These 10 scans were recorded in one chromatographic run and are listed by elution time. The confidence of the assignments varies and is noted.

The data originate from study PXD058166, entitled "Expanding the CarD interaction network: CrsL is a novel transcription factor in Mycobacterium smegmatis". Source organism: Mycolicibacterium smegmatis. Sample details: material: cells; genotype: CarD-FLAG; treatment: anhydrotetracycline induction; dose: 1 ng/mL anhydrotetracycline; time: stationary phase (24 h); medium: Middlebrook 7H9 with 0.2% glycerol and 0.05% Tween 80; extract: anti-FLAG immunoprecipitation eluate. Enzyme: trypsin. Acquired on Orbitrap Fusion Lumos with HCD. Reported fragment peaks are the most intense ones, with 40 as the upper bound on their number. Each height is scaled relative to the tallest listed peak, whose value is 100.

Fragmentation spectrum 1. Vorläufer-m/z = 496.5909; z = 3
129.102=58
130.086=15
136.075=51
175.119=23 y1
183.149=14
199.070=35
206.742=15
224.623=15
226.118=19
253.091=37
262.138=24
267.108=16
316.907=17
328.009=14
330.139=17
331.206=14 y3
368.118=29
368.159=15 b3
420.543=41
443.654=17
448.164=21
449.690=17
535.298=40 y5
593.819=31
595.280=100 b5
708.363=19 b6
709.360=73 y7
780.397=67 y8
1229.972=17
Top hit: HTEQVIASSGFGVR [high, 98%]
Observed mass: 1486.751 Da

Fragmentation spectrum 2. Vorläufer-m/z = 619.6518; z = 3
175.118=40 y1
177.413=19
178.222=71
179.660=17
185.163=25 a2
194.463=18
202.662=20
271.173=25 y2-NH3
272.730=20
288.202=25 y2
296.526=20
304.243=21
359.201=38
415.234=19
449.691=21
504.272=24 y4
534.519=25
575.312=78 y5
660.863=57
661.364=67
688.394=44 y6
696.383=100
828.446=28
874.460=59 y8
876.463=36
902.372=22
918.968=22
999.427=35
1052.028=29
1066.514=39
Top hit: VLNASGQGGQAGEIASELR [fairly high, 90%]
From protein: LytR/CpsA/Psr regulator C-terminal domain-containing protein (MSMEI_2693, I7G7C8) | Protein positions: 95-113 | Observed mass: 1855.934 Da

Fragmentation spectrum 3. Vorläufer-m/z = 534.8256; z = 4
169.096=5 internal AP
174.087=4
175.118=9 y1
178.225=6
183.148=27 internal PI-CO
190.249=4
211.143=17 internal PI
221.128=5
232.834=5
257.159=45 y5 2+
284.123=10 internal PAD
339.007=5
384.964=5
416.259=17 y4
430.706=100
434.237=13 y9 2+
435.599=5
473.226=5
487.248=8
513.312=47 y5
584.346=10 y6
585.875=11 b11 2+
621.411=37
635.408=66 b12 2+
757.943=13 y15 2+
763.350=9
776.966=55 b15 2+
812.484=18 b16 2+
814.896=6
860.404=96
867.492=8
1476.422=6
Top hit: RLAPIAPVRPVVPADAPGALR [fairly high, 90%]
From protein: Cholesterol oxidase (MSMEG_1604, A0QSU5) | Protein positions: 547-567 | Observed mass: 2135.273 Da

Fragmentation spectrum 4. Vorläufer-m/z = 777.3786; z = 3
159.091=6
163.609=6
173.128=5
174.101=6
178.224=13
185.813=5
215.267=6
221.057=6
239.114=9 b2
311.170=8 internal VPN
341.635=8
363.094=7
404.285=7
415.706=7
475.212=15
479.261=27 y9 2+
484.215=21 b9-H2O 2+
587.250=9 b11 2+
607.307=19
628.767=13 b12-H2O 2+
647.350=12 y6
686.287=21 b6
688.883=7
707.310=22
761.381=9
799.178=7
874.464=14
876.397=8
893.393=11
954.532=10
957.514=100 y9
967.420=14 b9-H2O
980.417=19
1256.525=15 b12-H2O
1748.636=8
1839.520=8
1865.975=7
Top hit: THGQFDPTTMGTVPNVGLMAQK [low, 60%]; alternatively none of these [low, 40%]
Observed mass: 2329.114 Da

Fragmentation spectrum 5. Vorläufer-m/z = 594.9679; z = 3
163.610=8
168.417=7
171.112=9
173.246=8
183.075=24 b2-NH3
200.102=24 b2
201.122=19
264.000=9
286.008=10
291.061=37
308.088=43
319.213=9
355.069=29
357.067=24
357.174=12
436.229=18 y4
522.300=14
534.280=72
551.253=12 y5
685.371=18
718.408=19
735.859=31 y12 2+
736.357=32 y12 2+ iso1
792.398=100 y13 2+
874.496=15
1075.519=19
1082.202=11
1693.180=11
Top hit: AQILDRVWSYDFGGR [fairly high, 90%]
Observed mass: 1781.882 Da

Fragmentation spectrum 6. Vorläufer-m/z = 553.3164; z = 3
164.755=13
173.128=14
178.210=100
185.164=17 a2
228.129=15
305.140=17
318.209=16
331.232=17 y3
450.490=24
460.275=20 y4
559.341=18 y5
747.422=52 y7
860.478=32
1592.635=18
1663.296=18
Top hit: VLDLAAGTAVSTVELAK [fairly high, 90%]
From protein: Demethylmenaquinone methyltransferase (menG, A0QRH1) | Protein positions: 55-71 | Observed mass: 1656.927 Da

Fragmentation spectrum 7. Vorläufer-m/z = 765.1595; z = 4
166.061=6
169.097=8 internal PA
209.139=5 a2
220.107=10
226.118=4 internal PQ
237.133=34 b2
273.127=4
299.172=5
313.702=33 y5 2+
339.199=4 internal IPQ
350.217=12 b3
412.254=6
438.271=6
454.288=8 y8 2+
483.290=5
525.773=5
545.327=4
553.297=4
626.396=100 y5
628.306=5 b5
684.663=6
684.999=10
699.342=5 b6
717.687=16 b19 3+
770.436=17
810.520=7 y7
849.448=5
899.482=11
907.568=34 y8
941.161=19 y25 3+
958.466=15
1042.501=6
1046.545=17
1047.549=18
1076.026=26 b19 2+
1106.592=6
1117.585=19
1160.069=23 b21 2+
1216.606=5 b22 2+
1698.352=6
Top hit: VHLYDAFGYKESDRVIAADPAIPQLLR [fairly high, 90%]
From protein: Nitrilase/cyanide hydratase and apolipoprotein N-acyltransferase (MSMEG_3347, A0QXL6) | Protein positions: 113-139 | Observed mass: 3056.609 Da
Further peaks fit a co-eluting peptide: LGIQAFEPQLVEGK, 2+, precursor 764.92. Ions: b4 412.254, b5 483.290, y5 545.327, y7 770.436, y8 899.482, y9 1046.545, y10 1117.585

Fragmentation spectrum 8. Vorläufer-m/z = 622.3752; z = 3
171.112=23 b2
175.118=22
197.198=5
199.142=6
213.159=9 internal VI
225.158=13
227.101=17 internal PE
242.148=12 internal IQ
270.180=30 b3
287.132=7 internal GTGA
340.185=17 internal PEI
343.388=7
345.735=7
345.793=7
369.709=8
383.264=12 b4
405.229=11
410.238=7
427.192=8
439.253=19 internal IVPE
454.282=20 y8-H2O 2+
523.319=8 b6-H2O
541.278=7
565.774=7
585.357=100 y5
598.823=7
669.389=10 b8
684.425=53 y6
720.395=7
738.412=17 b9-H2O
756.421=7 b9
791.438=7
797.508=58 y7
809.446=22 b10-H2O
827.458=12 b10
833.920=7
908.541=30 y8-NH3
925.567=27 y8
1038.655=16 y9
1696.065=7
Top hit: VAVIGTGASAIQIVPEIVK [high, 99%]
Observed mass: 1864.104 Da

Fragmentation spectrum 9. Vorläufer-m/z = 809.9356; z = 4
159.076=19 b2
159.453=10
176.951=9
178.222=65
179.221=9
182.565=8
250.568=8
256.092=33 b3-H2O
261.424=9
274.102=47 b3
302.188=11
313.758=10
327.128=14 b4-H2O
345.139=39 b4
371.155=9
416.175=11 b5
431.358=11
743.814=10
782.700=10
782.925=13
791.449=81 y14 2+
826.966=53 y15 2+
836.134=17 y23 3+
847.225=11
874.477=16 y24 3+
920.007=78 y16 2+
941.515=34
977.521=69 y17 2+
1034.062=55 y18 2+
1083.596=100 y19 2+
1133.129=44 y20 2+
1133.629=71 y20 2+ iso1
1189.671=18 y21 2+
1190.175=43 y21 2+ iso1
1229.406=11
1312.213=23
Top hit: ASDAASLDGALVVLDWAPHRPNGPLPNLLTR [fairly high, 90%]
Observed mass: 3235.713 Da

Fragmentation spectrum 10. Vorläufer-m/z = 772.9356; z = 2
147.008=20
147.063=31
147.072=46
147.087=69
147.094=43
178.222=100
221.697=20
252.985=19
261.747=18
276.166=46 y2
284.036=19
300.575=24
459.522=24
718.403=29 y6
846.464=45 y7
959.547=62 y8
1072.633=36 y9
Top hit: TAAQTIIQTILDTR [fairly high, 90%]
From protein: acyl-CoA oxidase (MSMEG_4474, A0R0Q9) | Protein positions: 466-479 | Observed mass: 1543.857 Da